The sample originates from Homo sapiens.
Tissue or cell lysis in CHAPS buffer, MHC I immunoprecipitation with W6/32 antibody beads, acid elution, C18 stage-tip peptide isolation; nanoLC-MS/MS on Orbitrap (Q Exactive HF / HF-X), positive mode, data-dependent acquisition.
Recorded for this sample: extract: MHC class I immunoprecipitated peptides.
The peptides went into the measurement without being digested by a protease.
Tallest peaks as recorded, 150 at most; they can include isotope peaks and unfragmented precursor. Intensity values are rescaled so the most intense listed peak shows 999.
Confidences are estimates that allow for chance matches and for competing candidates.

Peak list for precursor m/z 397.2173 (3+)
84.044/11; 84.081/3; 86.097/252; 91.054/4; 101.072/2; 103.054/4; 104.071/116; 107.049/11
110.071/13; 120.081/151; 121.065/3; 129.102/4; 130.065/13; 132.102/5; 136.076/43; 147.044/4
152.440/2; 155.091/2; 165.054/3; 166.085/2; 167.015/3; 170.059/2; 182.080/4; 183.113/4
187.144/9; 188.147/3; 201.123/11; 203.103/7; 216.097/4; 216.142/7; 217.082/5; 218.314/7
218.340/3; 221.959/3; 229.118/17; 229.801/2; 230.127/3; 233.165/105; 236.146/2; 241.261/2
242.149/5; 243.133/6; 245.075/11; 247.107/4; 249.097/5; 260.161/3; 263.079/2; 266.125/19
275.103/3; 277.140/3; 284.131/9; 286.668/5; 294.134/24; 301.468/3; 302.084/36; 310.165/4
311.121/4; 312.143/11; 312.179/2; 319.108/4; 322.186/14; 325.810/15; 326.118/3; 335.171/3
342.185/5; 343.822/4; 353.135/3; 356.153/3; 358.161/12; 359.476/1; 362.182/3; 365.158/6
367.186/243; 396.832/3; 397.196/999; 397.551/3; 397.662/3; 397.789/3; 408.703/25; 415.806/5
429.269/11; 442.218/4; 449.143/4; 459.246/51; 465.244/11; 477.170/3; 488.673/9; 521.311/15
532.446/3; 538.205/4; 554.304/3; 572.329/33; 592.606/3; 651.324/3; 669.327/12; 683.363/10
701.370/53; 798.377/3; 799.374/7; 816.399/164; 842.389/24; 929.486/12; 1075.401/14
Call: LFIDEIHRF
Probability: 99%
PTMs: none
Chemical formula: C57H84N14O14
Error: +0.8 ppm
Backbone bonds with an ion: 7 of 8
Species: Homo sapiens
Observed mass: 1188.630 Da
Peak identities: immonium E-H2O at 84.04; immonium L/I at 86.10; immonium H at 110.07; immonium F at 120.08; y1 at 166.09; int(ID-CO) at 201.12; int(DE-CO) at 217.08; int(ID) at 229.12; y3++ at 230.13; a2 at 233.17; int(EI) at 243.13; int(DE) at 245.08; y4++ at 286.67; y2 at 322.19; y5-H2O++ at 342.19; int(IDE) at 358.16; y6++ at 408.70; y3-NH3 at 442.22; y3 at 459.25; y7++ at 465.24; y4 at 572.33; y5-H2O at 683.36; y5 at 701.37; y6-NH3 at 799.37; y6 at 816.40; y7 at 929.49